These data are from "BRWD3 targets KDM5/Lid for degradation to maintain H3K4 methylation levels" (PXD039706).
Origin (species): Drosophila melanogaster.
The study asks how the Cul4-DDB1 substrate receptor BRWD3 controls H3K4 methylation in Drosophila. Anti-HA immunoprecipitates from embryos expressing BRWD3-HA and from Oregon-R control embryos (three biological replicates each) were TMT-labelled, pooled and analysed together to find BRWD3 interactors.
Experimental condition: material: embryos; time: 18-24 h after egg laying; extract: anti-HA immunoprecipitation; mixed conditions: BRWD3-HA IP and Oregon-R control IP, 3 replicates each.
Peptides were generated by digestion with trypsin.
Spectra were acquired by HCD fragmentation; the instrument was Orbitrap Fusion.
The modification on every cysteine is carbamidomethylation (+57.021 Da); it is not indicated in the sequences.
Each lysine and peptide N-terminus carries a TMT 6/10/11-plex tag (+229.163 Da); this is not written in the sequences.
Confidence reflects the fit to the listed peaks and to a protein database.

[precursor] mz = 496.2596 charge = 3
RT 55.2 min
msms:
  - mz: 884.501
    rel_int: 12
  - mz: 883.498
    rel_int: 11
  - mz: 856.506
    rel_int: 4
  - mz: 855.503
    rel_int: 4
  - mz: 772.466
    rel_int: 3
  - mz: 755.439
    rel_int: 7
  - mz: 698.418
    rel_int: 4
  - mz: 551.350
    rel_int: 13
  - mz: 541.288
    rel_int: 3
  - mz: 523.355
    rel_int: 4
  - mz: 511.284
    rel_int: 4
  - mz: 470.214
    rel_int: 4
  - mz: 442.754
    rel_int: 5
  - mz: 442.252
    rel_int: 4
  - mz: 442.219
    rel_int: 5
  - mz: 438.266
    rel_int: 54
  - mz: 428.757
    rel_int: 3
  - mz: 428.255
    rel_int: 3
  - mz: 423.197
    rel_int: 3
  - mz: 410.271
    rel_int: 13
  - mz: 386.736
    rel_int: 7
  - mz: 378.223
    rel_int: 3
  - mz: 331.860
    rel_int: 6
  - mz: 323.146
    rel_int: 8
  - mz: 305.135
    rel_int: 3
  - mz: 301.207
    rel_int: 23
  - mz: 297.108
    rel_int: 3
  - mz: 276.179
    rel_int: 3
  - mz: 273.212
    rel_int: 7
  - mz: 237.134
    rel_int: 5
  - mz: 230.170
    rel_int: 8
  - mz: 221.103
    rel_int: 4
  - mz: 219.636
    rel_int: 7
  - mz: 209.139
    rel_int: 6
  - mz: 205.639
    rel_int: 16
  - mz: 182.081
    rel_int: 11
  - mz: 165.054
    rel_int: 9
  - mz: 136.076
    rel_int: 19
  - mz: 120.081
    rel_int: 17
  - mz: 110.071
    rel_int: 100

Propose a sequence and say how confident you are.
AHIFGQHVADY
How sure: 99%

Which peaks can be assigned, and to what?
- 110.071: imm(H)
- 438.266: b2
- 301.207: b1
- 136.076: imm(Y)
- 120.081: imm(F)
- 410.271: a2
- 551.350: b3
- 884.501: b6 isotope
- 883.498: b6
- 182.081: y1
- 230.170: cleaved tag
- 323.146: internal-GQH
- 755.439: b5
- 273.212: a1
- 219.636: b2++
- 209.139: internal-HV-CO
- 237.134: internal-HV
- 442.754: b6++ isotope
- 856.506: a6 isotope
- 442.252: b6++
- 855.503: a6
- 470.214: internal-FGQH
- 698.418: b4
- 523.355: a3
- 297.108: y2
- 378.223: b5++
- 276.179: b3++
- 423.197: internal-HVAD

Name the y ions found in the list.
y1 and y2.

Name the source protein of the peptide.
Large ribosomal subunit protein uL18 (RpL5, Q9W5R8), residues 197 to 207.

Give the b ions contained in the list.
b1, b2, b3, b4, b5 and b6.

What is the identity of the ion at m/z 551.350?
m/z: 551.350 | Ion: b3 | Description: the first 3 residues (AHI), charge 1+